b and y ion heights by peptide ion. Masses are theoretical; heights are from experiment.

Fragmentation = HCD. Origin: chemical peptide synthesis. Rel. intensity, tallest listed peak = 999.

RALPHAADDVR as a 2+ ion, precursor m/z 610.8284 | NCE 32
175.1190|98 "y(1)"
228.1455|10 "b(2)"
274.1874|999 "y(2)"
288.1743|14 "b(5)²⁺"
323.6928|12 "b(6)²⁺"
341.2296|31 "b(3)"
359.2114|5 "b(7)²⁺"
389.2143|73 "y(3)"
392.1908|4 "y(7)²⁺"
416.7249|9 "b(8)²⁺"
438.2823|3 "b(4)"
440.7172|22 "y(8)²⁺"
474.2383|66 "b(9)²⁺"
497.2592|6 "y(9)²⁺"
523.7725|17 "b(10)²⁺"
646.3155|9 "y(6)"
646.3784|3 "b(6)"
717.4155|12 "b(7)"
783.3744|9 "y(7)"
832.4424|89 "b(8)"
880.4272|41 "y(8)"
947.4694|642 "b(9)"
993.5112|13 "y(9)"
1046.5377|23 "b(10)"
1064.5483|30 "y(10)"

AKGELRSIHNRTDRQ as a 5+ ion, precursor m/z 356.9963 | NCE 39
147.0764|132 "y(1)"
200.1394|51 "b(2)"
257.1608|15 "b(3)"
303.1775|999 "y(2)"
309.4899|80 "y(7)³⁺"
338.1803|111 "y(5)²⁺"
386.2034|32 "b(4)"
395.2017|579 "y(6)²⁺"
418.2045|214 "y(3)"
463.7312|410 "y(7)²⁺"
465.9236|246 "y(11)³⁺"
499.2875|25 "b(5)"
508.9378|56 "y(12)³⁺"
519.2521|352 "y(4)"
520.2732|133 "y(8)²⁺"
527.9450|77 "y(13)³⁺"
563.7892|250 "y(9)²⁺"

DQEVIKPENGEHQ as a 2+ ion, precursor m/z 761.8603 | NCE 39
147.0764|110 "y(1)"
244.0928|922 "b(2)"
284.1353|415 "y(2)"
373.1354|999 "b(3)"
405.6725|11 "y(7)²⁺"
413.1779|26 "y(3)"
469.7200|20 "y(8)²⁺"
470.1994|68 "y(4)"
472.2038|191 "b(4)"
526.2620|17 "y(9)²⁺"
584.2423|116 "y(5)"
713.2849|38 "y(6)"
810.3376|410 "y(7)"
938.4326|106 "y(8)"
1051.5167|52 "y(9)"
1150.5851|16 "y(10)"
1239.5852|8 "b(11)"
1279.6277|7 "y(11)"

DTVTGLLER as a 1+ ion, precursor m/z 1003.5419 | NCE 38
175.1190|999 "y(1)"
217.0819|269 "b(2)"
304.1616|116 "y(2)"
316.1503|109 "b(3)"
417.1980|69 "b(4)"
417.2456|112 "y(3)"
474.2195|216 "b(5)"
530.3297|75 "y(4)"
587.3035|109 "b(6)"
587.3511|111 "y(5)"
688.3988|77 "y(6)"
700.3876|23 "b(7)"
787.4672|67 "y(7)"
888.5149|756 "y(8)"

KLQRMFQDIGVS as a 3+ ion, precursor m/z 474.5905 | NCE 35
106.0499|999 "y(1)"
205.1183|49 "y(2)"
242.1863|37 "b(2)"
370.2449|6 "b(3)"
402.7311|30 "b(6)²⁺"
466.7604|104 "b(7)²⁺"
524.2739|769 "b(8)²⁺"
526.3460|24 "b(4)"
580.8159|66 "b(9)²⁺"
609.3266|184 "b(10)²⁺"
657.3865|12 "b(5)"
658.8608|9 "b(11)²⁺"
804.4549|22 "b(6)"
932.5135|18 "b(7)"
1047.5404|67 "b(8)"
1160.6245|5 "b(9)"
1217.6460|68 "b(10)"

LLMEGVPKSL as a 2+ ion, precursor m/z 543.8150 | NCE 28
132.1019|24 "y(1)"
219.1339|55 "y(2)"
227.1754|645 "b(2)"
347.2289|41 "y(3)"
358.2159|62 "b(3)"
430.7310|201 "y(8)²⁺"
444.2816|999 "y(4)"
478.2677|9 "b(9)²⁺"
487.2585|70 "b(4)"
487.2730|70 "y(9)²⁺"
543.3501|74 "y(5)"
544.2800|21 "b(5)"
600.3715|384 "y(6)"
643.3484|50 "b(6)"
729.4141|361 "y(7)"
740.4011|3 "b(7)"
860.4546|711 "y(8)"
955.5281|18 "b(9)"
973.5387|98 "y(9)"

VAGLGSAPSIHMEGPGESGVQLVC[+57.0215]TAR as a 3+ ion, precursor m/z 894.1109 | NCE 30
171.1128|487 "b(2)"
175.1190|179 "y(1)"
228.1343|999 "b(3)"
246.1561|39 "y(2)"
347.2037|52 "y(3)"
398.2398|40 "b(5)"
507.2344|391 "y(4)"
606.3028|290 "y(5)"
687.3457|57 "y(13)²⁺"
719.3868|323 "y(6)"
847.4454|463 "y(7)"
914.4274|470 "y(17)²⁺"
946.5139|48 "y(8)"
1003.5353|197 "y(9)"
1063.0118|884 "y(20)²⁺"
1090.5674|355 "y(10)"
1098.5304|236 "y(21)²⁺"
1142.0465|204 "y(22)²⁺"
1170.5571|936 "y(23)²⁺"
1219.6100|52 "y(11)"
1227.0992|58 "y(24)²⁺"
1255.6100|278 "y(25)²⁺"
1291.1285|57 "y(26)²⁺"
1373.6842|215 "y(13)"
1430.7057|363 "y(14)"
1559.7483|263 "y(15)"
1690.7887|113 "y(16)"